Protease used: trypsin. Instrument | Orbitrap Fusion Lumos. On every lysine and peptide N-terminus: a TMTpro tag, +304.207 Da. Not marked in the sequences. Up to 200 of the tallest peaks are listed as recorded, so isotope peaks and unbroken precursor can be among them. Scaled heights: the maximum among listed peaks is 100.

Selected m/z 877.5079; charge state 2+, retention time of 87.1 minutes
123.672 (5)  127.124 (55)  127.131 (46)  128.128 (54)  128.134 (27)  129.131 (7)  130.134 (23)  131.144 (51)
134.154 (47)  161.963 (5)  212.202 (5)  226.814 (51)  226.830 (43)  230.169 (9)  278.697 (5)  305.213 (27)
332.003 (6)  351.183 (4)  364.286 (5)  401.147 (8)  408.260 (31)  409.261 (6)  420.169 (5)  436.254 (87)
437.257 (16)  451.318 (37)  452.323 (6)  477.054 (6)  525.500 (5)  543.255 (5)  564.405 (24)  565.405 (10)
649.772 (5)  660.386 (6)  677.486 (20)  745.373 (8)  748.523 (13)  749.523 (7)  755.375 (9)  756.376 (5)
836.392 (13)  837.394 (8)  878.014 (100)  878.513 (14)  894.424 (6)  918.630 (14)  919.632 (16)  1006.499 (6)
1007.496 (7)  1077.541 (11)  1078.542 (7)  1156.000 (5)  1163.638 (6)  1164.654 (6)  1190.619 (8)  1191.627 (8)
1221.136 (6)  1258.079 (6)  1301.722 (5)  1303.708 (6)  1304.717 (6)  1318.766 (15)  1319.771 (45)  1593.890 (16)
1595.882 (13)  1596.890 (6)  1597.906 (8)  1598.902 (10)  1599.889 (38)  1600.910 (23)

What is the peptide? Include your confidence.
MPGMDGLALLK
How sure: 90%

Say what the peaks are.
451.318 = y1, 564.405 = y2, 677.486 = y3, 748.523 = y4, 918.630 = y6, 1318.766 = y10, 436.254 = b1, 836.392 = b5, 1006.499 = b7, 1077.541 = b8, 1190.619 = b9, 1303.708 = b10, 408.260 = a1, 401.147 = internal-PGMD, 305.213 = tag ion, 127.124 = tag reporter, 127.131 = tag reporter, 128.128 = tag reporter, 128.134 = tag reporter, 129.131 = tag reporter, 130.134 = tag reporter, 131.144 = tag reporter, 134.154 = tag reporter, 409.261 = a1 13C, 437.257 = b1 13C, 452.323 = y1 13C, 565.405 = y2 13C, 749.523 = y4 13C, 837.394 = b5 13C, 919.632 = y6 13C, 1007.496 = b7 13C, 1078.542 = b8 13C, 1191.627 = b9 13C, 1304.717 = b10 13C

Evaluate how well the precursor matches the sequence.
Since the calculated m/z is 877.5136, the error works out to -6.5 ppm.